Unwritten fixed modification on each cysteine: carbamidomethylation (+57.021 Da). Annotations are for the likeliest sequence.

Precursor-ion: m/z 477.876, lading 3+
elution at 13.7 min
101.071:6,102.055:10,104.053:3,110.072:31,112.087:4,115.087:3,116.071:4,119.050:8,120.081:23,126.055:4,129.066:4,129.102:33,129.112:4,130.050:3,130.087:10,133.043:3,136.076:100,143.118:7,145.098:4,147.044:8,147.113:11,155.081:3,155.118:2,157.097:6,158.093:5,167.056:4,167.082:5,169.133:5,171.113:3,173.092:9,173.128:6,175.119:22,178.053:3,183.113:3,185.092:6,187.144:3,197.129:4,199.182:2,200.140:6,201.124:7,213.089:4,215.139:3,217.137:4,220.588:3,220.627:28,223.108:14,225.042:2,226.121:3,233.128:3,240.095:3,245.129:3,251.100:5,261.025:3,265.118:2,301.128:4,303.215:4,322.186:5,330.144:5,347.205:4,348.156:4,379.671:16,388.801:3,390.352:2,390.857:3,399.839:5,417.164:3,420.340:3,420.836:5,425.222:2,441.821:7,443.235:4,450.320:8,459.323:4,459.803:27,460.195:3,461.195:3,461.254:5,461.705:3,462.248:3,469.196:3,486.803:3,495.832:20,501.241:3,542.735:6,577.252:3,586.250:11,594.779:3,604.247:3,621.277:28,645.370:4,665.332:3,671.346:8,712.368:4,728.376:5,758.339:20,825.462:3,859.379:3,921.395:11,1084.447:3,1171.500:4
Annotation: imm(H) 110.072, imm(R-NH3) 112.087, imm(R) 129.112, imm(C(cam)) 133.043, imm(Y) 136.076, y1-NH3+ 158.093, y1+ 175.119, a2+ 233.128, b3-H2O+ 330.144, y3+ 347.205, b3+ 348.156, y6++ 379.671, y4-H2O+ 443.235, y7++ 461.195, y4+ 461.254, y8++ 542.735, y9-H2O++ 577.252, y9++ 586.250, y5-NH3+ 604.247, y5+ 621.277, y6+ 758.339, y7+ 921.395, y8+ 1084.447, y9+ 1171.500
Proposed peptide: YPSYYHCNTAR
Confidence: confident, 99%
Lower-ranked matches: none
Molecular formula: C63H86N18O19S
Intensity explained: 40%
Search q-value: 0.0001
Species: Saccharomyces cerevisiae

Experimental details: Source organism: Saccharomyces cerevisiae. Sample conditions: strain: BY4741; material: anti-HA immunoprecipitate of cell lysate; genotype: rub1 deletion expressing HA-tagged yeast Rub1; treatment: anti-HA immunoprecipitation; medium: YPD; extract: in-gel tryptic digest. Peptides were produced with trypsin as the protease. Spectra from Q Exactive HF, fragmentation method HCD.